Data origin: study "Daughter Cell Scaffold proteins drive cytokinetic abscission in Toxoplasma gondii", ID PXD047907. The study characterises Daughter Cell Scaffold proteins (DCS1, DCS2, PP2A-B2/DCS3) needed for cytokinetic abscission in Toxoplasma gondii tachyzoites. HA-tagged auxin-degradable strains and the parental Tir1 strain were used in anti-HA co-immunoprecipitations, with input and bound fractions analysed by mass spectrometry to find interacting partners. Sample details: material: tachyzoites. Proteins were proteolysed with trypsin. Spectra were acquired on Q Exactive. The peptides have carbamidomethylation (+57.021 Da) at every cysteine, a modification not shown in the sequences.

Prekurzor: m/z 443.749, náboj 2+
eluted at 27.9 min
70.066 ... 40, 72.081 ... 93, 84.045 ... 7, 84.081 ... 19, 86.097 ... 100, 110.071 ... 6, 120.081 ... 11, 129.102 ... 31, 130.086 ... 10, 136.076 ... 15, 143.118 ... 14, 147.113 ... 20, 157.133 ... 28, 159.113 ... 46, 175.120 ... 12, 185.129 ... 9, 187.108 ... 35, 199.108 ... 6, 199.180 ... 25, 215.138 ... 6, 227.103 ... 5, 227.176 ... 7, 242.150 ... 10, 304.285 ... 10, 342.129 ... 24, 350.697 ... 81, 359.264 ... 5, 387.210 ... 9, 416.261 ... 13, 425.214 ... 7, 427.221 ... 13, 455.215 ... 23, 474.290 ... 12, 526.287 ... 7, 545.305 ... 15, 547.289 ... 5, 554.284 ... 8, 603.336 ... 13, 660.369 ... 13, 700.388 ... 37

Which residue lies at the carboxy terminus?
Lysine (K).

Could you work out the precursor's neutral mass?
M = (m/z − 1.00728) × 2 = 885.483 Da.

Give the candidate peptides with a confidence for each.
  VSPEDIVK [99%]

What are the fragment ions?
{"y1+": 147.113, "y3+": 359.264, "y4+": 474.290, "y5+": 603.336, "y6+": 700.388, "y6++": 350.697, "b2+": 187.108, "y1-H2O+": 129.102, "y1-NH3+": 130.086, "a2+": 159.113, "int(PE-CO)": 199.108, "int(PE)": 227.103, "int(PED)": 342.129, "int(PEDI)": 455.215, "int(PEDIV)": 554.284, "Imm-P": 70.066, "Imm-V": 72.081, "Imm-E-H2O": 84.045, "Imm-K-NH3": 84.081, "Imm-L/I": 86.097}

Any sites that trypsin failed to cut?
None were missed.